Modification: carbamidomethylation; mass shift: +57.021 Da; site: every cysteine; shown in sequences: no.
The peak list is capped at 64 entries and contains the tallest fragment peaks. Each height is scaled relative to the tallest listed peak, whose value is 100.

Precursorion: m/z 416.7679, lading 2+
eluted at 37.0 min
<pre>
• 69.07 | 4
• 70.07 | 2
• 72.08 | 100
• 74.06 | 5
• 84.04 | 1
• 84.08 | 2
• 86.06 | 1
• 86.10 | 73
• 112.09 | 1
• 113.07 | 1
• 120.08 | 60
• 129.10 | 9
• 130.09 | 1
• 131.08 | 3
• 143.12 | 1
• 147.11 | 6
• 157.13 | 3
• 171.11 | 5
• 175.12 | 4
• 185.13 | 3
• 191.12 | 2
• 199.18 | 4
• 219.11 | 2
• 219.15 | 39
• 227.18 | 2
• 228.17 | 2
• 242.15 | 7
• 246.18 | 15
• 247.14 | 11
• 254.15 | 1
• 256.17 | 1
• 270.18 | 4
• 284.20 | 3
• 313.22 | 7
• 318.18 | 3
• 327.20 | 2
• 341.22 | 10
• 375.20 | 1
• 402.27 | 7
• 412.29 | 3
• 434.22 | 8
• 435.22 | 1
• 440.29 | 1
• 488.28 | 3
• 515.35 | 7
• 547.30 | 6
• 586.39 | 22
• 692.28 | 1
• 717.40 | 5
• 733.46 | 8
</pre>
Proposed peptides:
- VFALGVVK (firm, 99%)
Modifications: none; Molecular formula: C41H69N9O9; Monoisotopic mass: 831.5218 Da; Precursor error: -0.7 ppm; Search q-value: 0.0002; Residues the ladder does not order: none
Ion assignments:
<pre>
• 69.07 | 4 (unassigned)
• 70.07 | 2 (unassigned)
• 72.08 | 100 (V immonium)
• 74.06 | 5 (unassigned)
• 84.04 | 1 (unassigned)
• 84.08 | 2 (K-NH3 immonium)
• 86.06 | 1 (unassigned)
• 86.10 | 73 (L/I immonium)
• 112.09 | 1 (unassigned)
• 113.07 | 1 (unassigned)
• 120.08 | 60 (F immonium)
• 129.10 | 9 (y1-H2O+)
• 130.09 | 1 (y1-NH3+)
• 131.08 | 3 (unassigned)
• 143.12 | 1 (internal-LG-CO)
• 147.11 | 6 (y1+)
• 157.13 | 3 (internal-AL-CO)
• 171.11 | 5 (internal-LG)
• 175.12 | 4 (unassigned)
• 185.13 | 3 (internal-AL)
• 191.12 | 2 (internal-FA-CO)
• 199.18 | 4 (unassigned)
• 219.11 | 2 (internal-FA)
• 219.15 | 39 (a2+)
• 227.18 | 2 (unassigned)
• 228.17 | 2 (y2-H2O+)
• 242.15 | 7 (internal-ALG)
• 246.18 | 15 (y2+)
• 247.14 | 11 (b2+)
• 254.15 | 1 (unassigned)
• 256.17 | 1 (internal-GVV)
• 270.18 | 4 (internal-LGV)
• 284.20 | 3 (unassigned)
• 313.22 | 7 (unassigned)
• 318.18 | 3 (b3+)
• 327.20 | 2 (unassigned)
• 341.22 | 10 (internal-ALGV)
• 375.20 | 1 (unassigned)
• 402.27 | 7 (y4+)
• 412.29 | 3 (unassigned)
• 434.22 | 8 (unassigned)
• 435.22 | 1 (unassigned)
• 440.29 | 1 (unassigned)
• 488.28 | 3 (b5+)
• 515.35 | 7 (y5+)
• 547.30 | 6 (unassigned)
• 586.39 | 22 (y6+)
• 692.28 | 1 (unassigned)
• 717.40 | 5 (unassigned)
• 733.46 | 8 (y7+)
</pre>

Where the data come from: Experimental condition: organism: Helicobacter pylori. For digestion, trypsin was used.